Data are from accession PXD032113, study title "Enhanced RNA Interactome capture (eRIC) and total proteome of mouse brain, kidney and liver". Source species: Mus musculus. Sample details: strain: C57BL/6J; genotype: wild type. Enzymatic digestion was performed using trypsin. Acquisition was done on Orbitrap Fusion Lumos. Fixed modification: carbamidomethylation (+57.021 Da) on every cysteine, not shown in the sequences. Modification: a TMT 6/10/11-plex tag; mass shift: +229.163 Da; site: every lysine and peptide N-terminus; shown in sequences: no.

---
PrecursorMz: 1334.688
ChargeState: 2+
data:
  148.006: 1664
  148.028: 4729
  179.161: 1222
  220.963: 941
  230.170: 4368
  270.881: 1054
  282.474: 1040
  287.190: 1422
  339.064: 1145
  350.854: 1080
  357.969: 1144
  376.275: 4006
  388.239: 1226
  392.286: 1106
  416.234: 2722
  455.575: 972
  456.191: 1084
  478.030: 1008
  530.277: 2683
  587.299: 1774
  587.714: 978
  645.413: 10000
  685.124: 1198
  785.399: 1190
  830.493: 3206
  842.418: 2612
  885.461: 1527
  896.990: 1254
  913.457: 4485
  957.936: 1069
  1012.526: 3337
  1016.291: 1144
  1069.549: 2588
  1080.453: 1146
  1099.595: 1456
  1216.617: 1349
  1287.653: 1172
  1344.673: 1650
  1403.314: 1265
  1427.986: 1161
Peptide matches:
* GENGPTGAVGFAGPQGPDGQP(ox)GVK, moderate, 70%
* anything else, very low, 30%
Neutral mass: 2667.361 Da
Annotated peaks:
- y1, 376.275
- y4, 645.413
- y6, 830.493
- y9, 1099.595
- b1, 287.190
- b2, 416.234
- b3, 530.277
- b4, 587.299
- b6, 785.399
- b7, 842.418
- b8, 913.457
- b9, 1012.526
- b10, 1069.549
- b11, 1216.617
- b12, 1287.653
- b13, 1344.673
- a2, 388.239
- a8, 885.461
- whole tag, 230.170